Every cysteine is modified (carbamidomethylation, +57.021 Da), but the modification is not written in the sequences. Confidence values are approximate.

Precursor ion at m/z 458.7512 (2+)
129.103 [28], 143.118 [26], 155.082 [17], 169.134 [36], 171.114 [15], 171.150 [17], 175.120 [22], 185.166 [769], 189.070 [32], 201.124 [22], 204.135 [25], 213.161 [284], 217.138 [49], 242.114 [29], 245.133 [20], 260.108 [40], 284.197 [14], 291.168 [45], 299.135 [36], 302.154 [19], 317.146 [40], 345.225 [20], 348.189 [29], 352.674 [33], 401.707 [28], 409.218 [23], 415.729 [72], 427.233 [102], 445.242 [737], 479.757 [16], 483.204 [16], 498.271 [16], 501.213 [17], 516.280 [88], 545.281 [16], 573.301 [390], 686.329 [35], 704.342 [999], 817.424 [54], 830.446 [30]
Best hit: VIMGAPGSGK
Confidence: almost certain, 99%
PTMs: none | Molecular formula: C39H69N11O12S | Taxon: Homo sapiens | Observed mass: 915.488 Da | Order not shown by the fragments: G9-K10
Explained peaks: 204.14 (y2+ +GK); 291.17 (y3+ +S); 348.19 (y4+ +G); 445.24 (y5+ +P); 516.28 (y6+ +A); 573.30 (y7+ +G); 704.34 (y8+ +M); 352.67 (y8++); 817.42 (y9+ +I); 409.22 (y9++); 213.16 (b2+ +VI); 129.10 (y1-H2O+); 427.23 (y5-H2O+); 498.27 (y6-H2O+); 686.33 (y8-H2O+); 185.17 (a2+); 155.08 (internal PG); 189.07 (internal MG); 217.14 (internal IM-CO); 242.11 (internal PGS); 245.13 (internal IM); 260.11 (internal MGA); 299.14 (internal PGSG); 302.15 (internal IMG)

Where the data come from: The material is from Homo sapiens. Peptide fragmentation: HCD.